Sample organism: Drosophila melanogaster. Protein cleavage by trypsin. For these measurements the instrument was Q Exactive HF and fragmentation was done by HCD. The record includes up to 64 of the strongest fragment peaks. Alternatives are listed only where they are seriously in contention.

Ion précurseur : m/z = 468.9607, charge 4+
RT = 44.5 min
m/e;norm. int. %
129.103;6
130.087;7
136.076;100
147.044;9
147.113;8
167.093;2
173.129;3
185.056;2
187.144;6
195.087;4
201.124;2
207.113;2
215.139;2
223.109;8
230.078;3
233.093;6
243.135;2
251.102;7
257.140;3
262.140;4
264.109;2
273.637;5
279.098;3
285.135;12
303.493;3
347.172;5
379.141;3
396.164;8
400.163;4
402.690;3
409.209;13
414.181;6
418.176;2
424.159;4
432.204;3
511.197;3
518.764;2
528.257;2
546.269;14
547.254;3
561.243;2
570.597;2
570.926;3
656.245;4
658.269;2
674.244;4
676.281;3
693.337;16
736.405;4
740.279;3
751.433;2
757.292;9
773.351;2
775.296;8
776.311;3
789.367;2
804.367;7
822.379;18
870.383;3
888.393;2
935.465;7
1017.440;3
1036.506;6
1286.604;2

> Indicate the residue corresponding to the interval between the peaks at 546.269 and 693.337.
For a gap of 147.068, the match is phenylalanine (F), with residue mass 147.068.

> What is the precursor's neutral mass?
First m/z − 1.00728, then × 4: 1871.814 Da.

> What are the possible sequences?
YDNGHSYTLEFHFDK 99%

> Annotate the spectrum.
147.11 [y1], 262.14 [y2], 409.21 [y3], 546.27 [y4], 273.64 [y4²⁺], 693.34 [y5], 347.17 [y5²⁺], 822.38 [y6], 935.47 [y7], 1036.51 [y8], 518.76 [y8²⁺], 1286.60 [y10], 570.60 [y14³⁺], 279.10 [b2], 129.10 [y1-H2O], 130.09 [y1-NH3], 528.26 [y4-H2O], 804.37 [y6-H2O], 402.69 [y6-H2O²⁺], 656.25 [b6-H2O], 251.10 [a2], 167.09 [int(GH-CO)], 187.14 [int(TL-CO)], 195.09 [int(GH)], 215.14 [int(TL)], 230.08 [int(DN)], 243.14 [int(LE)], 257.14 [int(FH-CO)], 285.14 [int(FH)], 396.16 [int(NGHS)], 400.16 [int(HFD)], 414.18 [int(EFH)], 424.16 [int(DNGH)], 432.20 [int(FHF)], 561.24 [int(EFHF)], 136.08 [Imm-Y], 570.93 [y14³⁺ M+1]

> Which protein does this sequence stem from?
Nucleosome assembly protein NAP-1 (Nap1, Q24150), residues 182 to 196.

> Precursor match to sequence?
Calculation gives m/z 468.9601, hence an error of +1.2 ppm.

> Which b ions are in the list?
b2.

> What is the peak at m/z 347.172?
The signal at m/z 347.172 is annotated y5²⁺: the last 5 residues (FHFDK), charge 2+.